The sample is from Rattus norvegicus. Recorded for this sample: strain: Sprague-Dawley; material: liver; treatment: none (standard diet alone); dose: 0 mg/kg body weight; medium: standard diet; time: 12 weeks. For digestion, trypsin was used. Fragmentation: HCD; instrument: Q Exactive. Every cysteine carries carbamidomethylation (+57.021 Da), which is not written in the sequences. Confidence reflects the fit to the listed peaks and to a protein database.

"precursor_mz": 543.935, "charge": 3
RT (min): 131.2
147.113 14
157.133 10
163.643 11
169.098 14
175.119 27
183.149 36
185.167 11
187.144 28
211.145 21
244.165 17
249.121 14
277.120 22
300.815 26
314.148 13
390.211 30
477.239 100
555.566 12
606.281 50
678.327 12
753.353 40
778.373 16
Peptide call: APFSVEFVFESGSAR (99%)
Theoretical neutral mass: 1628.7835 Da
Intensity explained: 60%
Cleavages seen: 7 of 14
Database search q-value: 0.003
Residues whose order the peaks leave open: A1-P2, F3-F7, G12-A14
Fragment assignments: b2+ = 169.098; y1+ = 175.119; int EF-CO = 249.121; int EF = 277.120; y4+ = 390.211; y5+ = 477.239; y6+ = 606.281; y7+ = 753.353; b7+ = 778.373